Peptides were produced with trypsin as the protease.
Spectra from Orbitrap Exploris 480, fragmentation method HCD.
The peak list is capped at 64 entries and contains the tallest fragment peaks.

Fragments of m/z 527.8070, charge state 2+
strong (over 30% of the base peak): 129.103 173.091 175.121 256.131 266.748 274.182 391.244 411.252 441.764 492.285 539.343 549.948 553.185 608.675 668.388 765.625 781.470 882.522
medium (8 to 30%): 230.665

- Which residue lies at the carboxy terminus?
  R = arginine.

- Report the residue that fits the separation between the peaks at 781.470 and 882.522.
  The difference is 101.052, which corresponds to threonine (T), residue mass 101.048.

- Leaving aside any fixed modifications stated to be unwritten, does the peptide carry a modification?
  No, nothing to report.

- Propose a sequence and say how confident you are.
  {"ATTLEKVHR": "firm, 99%"}

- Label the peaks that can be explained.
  {"175.121": "y1 +R", "411.252": "y3 +VH", "539.343": "y4 +K", "668.388": "y5 +E", "781.470": "y6 +L", "391.244": "y6++", "882.522": "y7 +T", "441.764": "y7++", "492.285": "y8++ +T", "173.091": "b2 +AT", "256.131": "b3-H2O"}

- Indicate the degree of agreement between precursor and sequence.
  The calculated m/z is 527.8038, so the error is +6.0 ppm.

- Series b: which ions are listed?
  b2.

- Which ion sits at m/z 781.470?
  At m/z 781.470 the ion is y6, which denotes the last 6 residues (LEKVHR), charge 1+.

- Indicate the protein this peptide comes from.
  Quinolinate synthase (nadA, A0A6N7IVV6, Desulfofundulus thermobenzoicus), residues 269 to 277; the same sequence is also encoded elsewhere (other genes: 1).